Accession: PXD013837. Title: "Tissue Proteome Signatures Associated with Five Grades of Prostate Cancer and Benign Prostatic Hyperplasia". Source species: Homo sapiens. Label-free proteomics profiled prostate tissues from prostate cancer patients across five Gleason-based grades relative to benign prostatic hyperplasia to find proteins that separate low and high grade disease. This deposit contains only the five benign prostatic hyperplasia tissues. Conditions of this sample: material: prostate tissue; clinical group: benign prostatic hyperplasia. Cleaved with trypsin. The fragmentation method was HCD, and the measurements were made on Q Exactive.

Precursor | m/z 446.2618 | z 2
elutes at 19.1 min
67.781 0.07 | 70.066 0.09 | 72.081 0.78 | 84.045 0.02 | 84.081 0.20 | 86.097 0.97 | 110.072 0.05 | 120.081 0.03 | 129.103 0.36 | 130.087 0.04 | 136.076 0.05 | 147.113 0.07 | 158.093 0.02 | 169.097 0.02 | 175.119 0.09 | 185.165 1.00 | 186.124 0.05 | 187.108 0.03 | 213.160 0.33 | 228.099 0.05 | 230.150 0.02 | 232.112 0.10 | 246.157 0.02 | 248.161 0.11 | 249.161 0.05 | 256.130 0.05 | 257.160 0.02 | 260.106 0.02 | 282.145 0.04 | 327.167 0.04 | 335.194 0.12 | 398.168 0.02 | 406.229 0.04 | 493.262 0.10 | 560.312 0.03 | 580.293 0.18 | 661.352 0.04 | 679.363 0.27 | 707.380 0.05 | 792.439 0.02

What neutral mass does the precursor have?
The value is 890.509 Da, the product of (m/z − 1.00728) and 2.

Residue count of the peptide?
Its length is 9 residues.

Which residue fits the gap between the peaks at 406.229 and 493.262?
Peak-to-peak difference 87.033; matches serine (S), residue mass 87.032.

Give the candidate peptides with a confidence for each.
#1 VISVSTGTK: fairly confident, 90%
#2 VIVSSTGTK: doubtful, 10%
These differ by one swap of neighbours.

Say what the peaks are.
147.113 y1, 248.161 y2, 406.229 y4, 493.262 y5, 679.363 y7, 213.160 b2, 129.103 y1-H2O, 130.087 y1-NH3, 230.150 y2-H2O, 661.352 y7-H2O, 185.165 a2, 169.097 internal-SV-H2O, 187.108 internal-SV, 72.081 V immonium, 84.081 K-NH3 immonium, 86.097 L/I immonium